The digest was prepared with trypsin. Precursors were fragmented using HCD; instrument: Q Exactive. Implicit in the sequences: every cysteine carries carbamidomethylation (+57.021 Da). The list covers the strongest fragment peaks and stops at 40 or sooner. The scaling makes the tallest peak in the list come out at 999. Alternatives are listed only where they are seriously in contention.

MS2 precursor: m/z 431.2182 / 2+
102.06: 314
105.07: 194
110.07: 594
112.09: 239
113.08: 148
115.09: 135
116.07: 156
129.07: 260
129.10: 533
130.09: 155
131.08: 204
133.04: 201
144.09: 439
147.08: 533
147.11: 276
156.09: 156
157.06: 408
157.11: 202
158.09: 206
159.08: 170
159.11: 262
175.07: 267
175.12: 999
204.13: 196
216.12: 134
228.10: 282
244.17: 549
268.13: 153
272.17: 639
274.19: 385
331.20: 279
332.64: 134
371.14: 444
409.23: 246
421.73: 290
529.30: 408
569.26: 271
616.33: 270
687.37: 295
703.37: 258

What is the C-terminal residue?
The residue is lysine (K).

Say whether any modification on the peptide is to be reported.
None to report.

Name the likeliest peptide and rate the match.
SSASPTSPK (0.99)

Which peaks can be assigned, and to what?
129.10 y1-H2O, 130.09 y1-NH3, 147.08 a2, 147.11 y1, 157.06 b2-H2O, 175.07 b2, 228.10 b3-H2O, 244.17 y2, 331.20 y3, 529.30 y5, 616.33 y6, 687.37 y7

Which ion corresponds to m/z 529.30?
m/z 529.30 represents y5, namely the last 5 residues (PTSPK), charge 1+.

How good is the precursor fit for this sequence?
By calculation the m/z is 431.2193, which means an error of -2.5 ppm.

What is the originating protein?
Immunoglobulin alpha-2 heavy chain (P0DOX2, Homo sapiens), residues 114 to 122.

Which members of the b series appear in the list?
b2.